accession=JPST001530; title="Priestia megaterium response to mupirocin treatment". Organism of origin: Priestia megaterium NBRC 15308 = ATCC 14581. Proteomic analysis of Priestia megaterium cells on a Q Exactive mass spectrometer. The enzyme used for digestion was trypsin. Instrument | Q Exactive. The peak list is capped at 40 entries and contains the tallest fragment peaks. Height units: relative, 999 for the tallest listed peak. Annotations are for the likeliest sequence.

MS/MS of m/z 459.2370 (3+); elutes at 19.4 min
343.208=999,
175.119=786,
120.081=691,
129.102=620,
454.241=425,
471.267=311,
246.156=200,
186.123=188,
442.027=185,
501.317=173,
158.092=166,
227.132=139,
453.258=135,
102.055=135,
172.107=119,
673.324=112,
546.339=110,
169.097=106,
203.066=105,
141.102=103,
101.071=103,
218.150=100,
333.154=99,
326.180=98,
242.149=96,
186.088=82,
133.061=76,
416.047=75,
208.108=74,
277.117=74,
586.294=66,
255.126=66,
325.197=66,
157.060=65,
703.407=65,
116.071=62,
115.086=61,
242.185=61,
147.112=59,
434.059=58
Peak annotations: immonium Q (101.071), immonium E (102.055), immonium F (120.081), internal PA-CO (141.102), y1-NH3 (158.092), internal PA (169.097), y3²⁺ (172.107), y1 (175.119), internal NA (186.088), internal SD (203.066), b2 (242.185), y2 (246.156), internal FE (277.117), y3-H2O (325.197), y3-NH3 (326.180), internal NAF (333.154), y3 (343.208), y4-H2O (453.258), y4-NH3 (454.241), y4 (471.267), y5 (586.294), y6 (673.324)
Suggested sequence: LKNAFESDQPAR [confident, 98%]
Mods: none
Elemental formula: C59H94N18O20
Calculated monoisotopic mass: 1374.6892 Da
Share of listed intensity explained: 69%
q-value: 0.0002
From protein: Ribosome-binding ATPase YchF (ychF, A0A0B6ALM3)
Location: 168-179
Protein's organism: Priestia megaterium
Precursor neutral mass: 1374.689 Da